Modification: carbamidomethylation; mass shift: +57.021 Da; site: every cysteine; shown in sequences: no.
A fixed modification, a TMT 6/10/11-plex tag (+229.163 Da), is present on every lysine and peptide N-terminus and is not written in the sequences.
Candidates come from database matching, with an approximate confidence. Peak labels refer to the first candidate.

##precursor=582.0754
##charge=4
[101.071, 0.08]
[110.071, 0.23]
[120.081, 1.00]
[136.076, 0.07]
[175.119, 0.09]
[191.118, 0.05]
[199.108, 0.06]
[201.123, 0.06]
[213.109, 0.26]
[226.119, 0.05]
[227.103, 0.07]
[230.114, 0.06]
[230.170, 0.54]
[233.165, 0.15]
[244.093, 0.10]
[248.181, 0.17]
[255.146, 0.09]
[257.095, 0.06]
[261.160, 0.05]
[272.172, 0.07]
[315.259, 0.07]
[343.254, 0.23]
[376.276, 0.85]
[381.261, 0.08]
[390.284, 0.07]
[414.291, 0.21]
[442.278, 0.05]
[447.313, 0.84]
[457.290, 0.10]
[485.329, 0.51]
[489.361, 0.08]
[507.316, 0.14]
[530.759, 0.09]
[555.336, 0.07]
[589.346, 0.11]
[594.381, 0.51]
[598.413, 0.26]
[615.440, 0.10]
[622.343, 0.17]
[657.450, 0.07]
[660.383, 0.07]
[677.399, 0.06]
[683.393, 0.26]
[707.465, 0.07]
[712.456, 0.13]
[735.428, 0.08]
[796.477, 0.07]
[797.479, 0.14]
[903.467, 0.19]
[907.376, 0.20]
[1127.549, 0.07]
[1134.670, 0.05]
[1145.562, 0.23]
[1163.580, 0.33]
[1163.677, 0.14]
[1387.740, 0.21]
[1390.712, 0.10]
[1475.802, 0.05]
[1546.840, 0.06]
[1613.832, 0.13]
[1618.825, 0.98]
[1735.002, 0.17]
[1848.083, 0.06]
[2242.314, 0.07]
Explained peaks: 376.276 y1 +K, 447.313 y2 +A, 594.381 y3 +F, 707.465 y4 +I, 1613.832 y13, 343.254 b1 +L, 414.291 b2 +A, 485.329 b3 +A, 598.413 b4 +L, 712.456 b5 +N, 1390.712 b12, 1618.825 b14 +LD, 315.259 a1, 230.114 TAG internal, 233.165 IF-CO internal, 261.160 IF internal, 120.081 imm. F, 230.170 whole tag
Call: LAALNPESNTAGLDIFAK with a sodium ion in place of a proton (+21.982 Da); the site is not settled - 0.90
Protein match: Chloride intracellular channel protein 1 (CLIC1, O00299)

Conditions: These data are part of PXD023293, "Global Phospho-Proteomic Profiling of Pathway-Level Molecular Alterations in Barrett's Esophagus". Sample origin: Homo sapiens. Sample details: material: esophageal biopsy; multiplexed: Barrett's esophagus, paired adjacent normal and non-Barrett's control biopsies. Cleavage enzyme: trypsin. Instrument = Q Exactive HF-X. Note that fragments of known charge are reported as if singly charged.